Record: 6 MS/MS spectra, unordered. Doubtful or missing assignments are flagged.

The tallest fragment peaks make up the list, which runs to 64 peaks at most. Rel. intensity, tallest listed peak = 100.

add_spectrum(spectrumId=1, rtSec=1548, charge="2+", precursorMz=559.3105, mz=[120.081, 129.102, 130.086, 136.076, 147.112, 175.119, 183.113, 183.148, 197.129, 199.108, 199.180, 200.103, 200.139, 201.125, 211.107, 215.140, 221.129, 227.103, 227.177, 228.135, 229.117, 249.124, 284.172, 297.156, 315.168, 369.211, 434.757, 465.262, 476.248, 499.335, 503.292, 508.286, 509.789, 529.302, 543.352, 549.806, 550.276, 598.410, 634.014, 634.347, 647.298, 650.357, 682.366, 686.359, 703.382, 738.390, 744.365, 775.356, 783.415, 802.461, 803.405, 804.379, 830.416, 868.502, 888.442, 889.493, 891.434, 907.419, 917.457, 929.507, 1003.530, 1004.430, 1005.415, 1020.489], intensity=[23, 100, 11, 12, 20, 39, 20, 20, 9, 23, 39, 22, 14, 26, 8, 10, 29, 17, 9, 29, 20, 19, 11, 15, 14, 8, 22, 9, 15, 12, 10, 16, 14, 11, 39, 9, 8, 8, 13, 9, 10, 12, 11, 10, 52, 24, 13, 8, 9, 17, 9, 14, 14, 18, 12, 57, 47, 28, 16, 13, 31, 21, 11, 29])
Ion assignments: 129.102 (y1-H2O+), 130.086 (y1-NH3+), 147.112 (y1+), 200.139 (a2+), 211.107 (b2-NH3+), 228.135 (b2+), 297.156 (b3-H2O+), 315.168 (b3+), 543.352 (y5+), 549.806 (p-H2O++), 686.359 (y6-NH3+), 703.382 (y6+), 802.461 (y7+), 889.493 (y8+), 1003.530 (y9+)
Matches: {"INSVC(cam)PSLVK at M+1": "99%"}
PTMs: carbamidomethylation on C5
Calculated monoisotopic mass: 1115.6009 Da
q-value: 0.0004

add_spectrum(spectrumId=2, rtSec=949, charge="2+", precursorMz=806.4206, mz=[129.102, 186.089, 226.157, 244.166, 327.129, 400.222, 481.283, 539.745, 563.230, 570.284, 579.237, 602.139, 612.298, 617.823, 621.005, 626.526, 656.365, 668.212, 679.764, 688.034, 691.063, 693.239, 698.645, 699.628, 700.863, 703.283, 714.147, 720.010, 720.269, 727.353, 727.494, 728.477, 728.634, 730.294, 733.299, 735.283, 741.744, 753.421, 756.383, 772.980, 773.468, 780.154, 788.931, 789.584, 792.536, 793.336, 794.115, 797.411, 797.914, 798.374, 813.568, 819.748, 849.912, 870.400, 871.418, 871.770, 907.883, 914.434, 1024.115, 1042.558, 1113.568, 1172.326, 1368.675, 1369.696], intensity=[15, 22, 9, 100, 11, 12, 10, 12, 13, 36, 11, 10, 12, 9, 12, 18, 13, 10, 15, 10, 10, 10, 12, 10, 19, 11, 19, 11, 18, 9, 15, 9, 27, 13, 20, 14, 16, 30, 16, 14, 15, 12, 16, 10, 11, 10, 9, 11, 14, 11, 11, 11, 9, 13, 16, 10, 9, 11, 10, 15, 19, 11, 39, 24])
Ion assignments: 129.102 (y1-H2O+), 186.089 (b2+), 226.157 (y2-H2O+), 244.166 (y2+), 327.129 (internal PND), 400.222 (b4+), 481.283 (b5-H2O+), 570.284 (y5+), 756.383 (y7+), 797.411 (p-H2O++), 797.914 (p-NH3++), 871.418 (y8+), 1042.558 (b10+), 1113.568 (y10+), 1368.675 (b13+)
Matches: {"ANITVNKN(deam)SVPNDPK": "98%"}
PTMs: deamidation on N8
Calculated monoisotopic mass: 1610.8264 Da
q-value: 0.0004

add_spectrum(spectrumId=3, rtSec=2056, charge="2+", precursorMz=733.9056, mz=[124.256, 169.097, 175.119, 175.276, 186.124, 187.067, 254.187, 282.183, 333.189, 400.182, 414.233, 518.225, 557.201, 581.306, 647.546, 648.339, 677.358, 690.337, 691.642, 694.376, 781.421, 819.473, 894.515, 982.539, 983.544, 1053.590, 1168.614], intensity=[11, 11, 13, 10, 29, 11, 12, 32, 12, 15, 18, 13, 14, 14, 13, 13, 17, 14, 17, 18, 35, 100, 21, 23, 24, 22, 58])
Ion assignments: 175.119 (y1+), 282.183 (b2-NH3+), 333.189 (y3+), 414.233 (b3+), 648.339 (b5+), 677.358 (y11++), 819.473 (y7+), 982.539 (y8+), 983.544 (y8+ isotope), 1053.590 (y9+), 1168.614 (y10+)
Matches: {"LK(cam)DAYPILYTGR": "60%", "(cam)-LKDAYPILYTGR": "15%", "something else": "25%"}

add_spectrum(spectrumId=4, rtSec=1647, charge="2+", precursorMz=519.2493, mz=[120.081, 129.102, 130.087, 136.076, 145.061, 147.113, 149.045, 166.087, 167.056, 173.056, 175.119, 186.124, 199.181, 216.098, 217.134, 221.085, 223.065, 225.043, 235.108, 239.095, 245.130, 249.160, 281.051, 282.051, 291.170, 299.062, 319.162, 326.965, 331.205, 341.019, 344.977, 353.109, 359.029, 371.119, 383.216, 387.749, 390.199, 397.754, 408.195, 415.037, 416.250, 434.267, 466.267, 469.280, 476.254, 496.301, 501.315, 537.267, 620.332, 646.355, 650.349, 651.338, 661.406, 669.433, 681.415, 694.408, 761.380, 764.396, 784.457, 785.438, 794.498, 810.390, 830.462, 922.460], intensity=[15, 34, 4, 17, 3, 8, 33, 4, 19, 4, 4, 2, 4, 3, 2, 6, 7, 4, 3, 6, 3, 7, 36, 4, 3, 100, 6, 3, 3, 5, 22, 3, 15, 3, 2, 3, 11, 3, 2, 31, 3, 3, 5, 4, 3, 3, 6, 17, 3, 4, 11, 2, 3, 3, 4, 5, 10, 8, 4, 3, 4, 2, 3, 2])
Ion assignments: 120.081 (immonium F), 129.102 (y1-H2O+), 130.087 (y1-NH3+), 145.061 (a2+), 147.113 (y1+), 173.056 (b2+), 319.162 (y3+), 371.119 (b4-NH3+), 390.199 (y4+), 537.267 (y5+), 650.349 (y6+), 764.396 (y7+), 922.460 (y9+)
Matches: {"N(deam)GTNLFAGDK": "99%"}
PTMs: deamidation on N1
Calculated monoisotopic mass: 1036.4825 Da
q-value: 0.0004

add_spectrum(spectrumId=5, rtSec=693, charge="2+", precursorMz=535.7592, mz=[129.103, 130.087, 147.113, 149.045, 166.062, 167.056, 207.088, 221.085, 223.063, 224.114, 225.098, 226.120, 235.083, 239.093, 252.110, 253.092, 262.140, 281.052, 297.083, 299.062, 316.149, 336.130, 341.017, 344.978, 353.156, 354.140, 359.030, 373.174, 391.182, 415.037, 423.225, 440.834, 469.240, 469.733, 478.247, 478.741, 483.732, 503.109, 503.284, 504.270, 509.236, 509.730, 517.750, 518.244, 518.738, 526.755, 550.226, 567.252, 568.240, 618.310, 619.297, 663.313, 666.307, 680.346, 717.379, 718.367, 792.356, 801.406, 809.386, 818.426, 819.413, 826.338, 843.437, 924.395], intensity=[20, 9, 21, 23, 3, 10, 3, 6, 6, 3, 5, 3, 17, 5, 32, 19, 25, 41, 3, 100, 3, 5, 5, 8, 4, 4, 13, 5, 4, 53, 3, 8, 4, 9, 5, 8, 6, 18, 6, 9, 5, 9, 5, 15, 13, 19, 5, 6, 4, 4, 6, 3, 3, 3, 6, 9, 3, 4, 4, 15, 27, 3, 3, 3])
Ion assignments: 129.103 (y1-H2O+), 130.087 (y1-NH3+), 147.113 (y1+), 224.114 (a2+), 235.083 (b2-NH3+), 252.110 (b2+), 262.140 (y2+), 316.149 (internal TVD), 336.130 (b3-NH3+), 353.156 (b3+), 373.174 (y3-H2O+), 391.182 (y3+), 469.733 (y8-H2O++), 478.741 (y8++), 504.270 (y4+), 526.755 (p-H2O++), 550.226 (b5-NH3+), 567.252 (b5+), 619.297 (y5+), 663.313 (b6-NH3+), 680.346 (b6+), 718.367 (y6+), 792.356 (b7-NH3+), 801.406 (y7-H2O+), 809.386 (b7+), 819.413 (y7+), 924.395 (b8+)
Matches: {"NHTVDIQ(deam)DK": "99%"}
PTMs: deamidation on Q7
Calculated monoisotopic mass: 1069.5040 Da
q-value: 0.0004

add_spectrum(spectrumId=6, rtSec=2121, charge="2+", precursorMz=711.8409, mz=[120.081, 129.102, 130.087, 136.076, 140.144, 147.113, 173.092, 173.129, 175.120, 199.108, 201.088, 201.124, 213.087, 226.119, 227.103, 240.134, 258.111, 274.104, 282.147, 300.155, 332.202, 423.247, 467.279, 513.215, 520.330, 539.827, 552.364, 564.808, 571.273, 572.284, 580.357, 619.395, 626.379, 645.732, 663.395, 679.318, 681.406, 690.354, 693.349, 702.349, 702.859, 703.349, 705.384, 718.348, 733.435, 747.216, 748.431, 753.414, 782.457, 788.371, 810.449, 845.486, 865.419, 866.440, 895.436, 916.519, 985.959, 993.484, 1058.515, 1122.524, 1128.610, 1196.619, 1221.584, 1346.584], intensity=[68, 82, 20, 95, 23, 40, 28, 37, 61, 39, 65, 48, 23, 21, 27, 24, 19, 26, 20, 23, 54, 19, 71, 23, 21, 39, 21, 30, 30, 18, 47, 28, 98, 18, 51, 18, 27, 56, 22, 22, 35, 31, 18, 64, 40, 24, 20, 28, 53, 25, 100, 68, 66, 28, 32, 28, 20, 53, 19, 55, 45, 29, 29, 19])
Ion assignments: 120.081 (immonium F), 173.092 (a2+), 175.120 (y1+), 201.088 (b2+), 282.147 (b3-H2O+), 300.155 (b3+), 571.273 (y4+), 718.348 (y5+), 865.419 (y6+), 993.484 (y7+), 1122.524 (y8+), 1221.584 (y9+)
Matches: {"EAVEQFFC(cam)HVR at M+1": "99%"}
PTMs: carbamidomethylation on C8
Calculated monoisotopic mass: 1420.6558 Da
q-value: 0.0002

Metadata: The protein sample was treated with trypsin for digestion. Instrument: LTQ Orbitrap Elite, HCD.